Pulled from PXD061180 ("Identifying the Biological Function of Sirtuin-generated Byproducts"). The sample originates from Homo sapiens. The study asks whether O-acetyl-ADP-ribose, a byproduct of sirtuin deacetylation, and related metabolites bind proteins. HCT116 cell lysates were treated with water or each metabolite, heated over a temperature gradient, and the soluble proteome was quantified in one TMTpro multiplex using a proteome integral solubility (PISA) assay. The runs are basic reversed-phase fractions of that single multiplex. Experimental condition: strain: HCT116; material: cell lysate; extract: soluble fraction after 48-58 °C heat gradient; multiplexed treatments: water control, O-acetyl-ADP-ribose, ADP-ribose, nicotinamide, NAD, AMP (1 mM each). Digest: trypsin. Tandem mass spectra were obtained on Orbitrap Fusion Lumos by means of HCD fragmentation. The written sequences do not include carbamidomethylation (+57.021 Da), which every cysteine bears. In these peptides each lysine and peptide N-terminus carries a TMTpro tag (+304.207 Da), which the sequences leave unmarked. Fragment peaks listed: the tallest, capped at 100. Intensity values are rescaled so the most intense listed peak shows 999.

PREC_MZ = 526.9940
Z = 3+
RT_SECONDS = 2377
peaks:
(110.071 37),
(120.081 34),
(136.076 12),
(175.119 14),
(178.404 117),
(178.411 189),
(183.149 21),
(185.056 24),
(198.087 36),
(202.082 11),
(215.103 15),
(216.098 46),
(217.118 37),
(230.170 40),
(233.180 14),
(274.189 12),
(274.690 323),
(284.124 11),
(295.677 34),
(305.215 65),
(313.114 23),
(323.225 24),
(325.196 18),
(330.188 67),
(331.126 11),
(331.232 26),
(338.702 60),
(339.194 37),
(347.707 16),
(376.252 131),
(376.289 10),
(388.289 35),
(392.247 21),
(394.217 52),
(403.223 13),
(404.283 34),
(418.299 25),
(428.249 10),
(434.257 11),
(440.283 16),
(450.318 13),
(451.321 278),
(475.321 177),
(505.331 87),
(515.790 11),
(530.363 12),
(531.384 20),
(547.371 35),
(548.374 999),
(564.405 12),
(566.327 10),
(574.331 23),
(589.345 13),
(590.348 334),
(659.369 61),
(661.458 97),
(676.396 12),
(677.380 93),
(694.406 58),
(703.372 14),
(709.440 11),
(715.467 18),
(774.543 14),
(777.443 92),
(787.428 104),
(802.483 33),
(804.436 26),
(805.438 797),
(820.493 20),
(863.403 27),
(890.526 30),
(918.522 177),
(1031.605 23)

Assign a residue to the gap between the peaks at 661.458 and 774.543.
Observed difference: 113.085. Matching residue: leucine or isoleucine (L/I). Residue mass: 113.084.

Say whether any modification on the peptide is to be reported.
No, none.

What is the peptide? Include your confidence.
* AVDSQILPK	very strong, 99%

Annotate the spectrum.
m/z 198.09: internal-SQ-H2O
m/z 215.10: internal-VD
m/z 216.10: internal-SQ
m/z 274.69: y2^2
m/z 305.22: cleaved tag
m/z 313.11: internal-DSQ-H2O
m/z 331.13: internal-DSQ
m/z 331.23: y3^2
m/z 376.25: b1
m/z 451.32: y1
m/z 475.32: b2
m/z 530.36: y2-H2O
m/z 548.37: y2
m/z 590.35: b3
m/z 659.37: b4-H2O
m/z 661.46: y3
m/z 677.38: b4
m/z 774.54: y4
m/z 777.44: a5
m/z 787.43: b5-H2O
m/z 805.44: b5
m/z 890.53: a6
m/z 918.52: b6
m/z 1031.61: b7